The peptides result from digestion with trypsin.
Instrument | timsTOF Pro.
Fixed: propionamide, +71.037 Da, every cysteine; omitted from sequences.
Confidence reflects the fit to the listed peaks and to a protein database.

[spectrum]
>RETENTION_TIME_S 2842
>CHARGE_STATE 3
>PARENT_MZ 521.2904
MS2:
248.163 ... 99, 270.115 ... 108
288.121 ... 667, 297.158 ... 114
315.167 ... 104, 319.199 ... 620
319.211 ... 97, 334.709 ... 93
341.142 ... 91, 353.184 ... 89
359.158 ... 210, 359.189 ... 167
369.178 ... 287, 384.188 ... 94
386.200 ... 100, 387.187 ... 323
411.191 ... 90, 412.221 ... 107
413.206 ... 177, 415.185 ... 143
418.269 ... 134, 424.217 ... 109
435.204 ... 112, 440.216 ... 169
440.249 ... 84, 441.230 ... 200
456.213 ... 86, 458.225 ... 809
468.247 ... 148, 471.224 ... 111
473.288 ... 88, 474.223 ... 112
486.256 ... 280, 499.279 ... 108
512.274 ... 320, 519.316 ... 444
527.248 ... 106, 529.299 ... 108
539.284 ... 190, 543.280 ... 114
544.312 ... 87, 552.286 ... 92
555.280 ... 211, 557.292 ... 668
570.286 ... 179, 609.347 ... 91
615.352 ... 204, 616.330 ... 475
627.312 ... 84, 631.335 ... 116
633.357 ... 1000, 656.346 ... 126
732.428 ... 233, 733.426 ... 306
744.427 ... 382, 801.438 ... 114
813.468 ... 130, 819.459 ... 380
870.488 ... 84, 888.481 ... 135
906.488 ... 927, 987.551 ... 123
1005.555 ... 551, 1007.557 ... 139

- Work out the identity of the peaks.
  y2 +TK (248.163); y3 +A (319.199); y4 +V (418.269); y5 +T (519.316); y6 +N (633.357); y7 +V (732.428); y8 +S (819.459); y9 +S (906.488); y10 +V (1005.555); b4 (387.187); b5 +A (458.225); b6 +V (557.292); y6-18 (615.352); y6-17 (616.330); y8-18 (801.438); y9-18 (888.481); y10-18 (987.551); y11-17(2+) (544.312); b4-18 (369.178); b5-18 (440.216); b6-18 (539.284); a6 (529.299); int SEA (288.121); int VNT-18 (297.158); int VNT (315.167)

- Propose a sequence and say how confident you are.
  AVSEAVVSSVNTVATK (very high)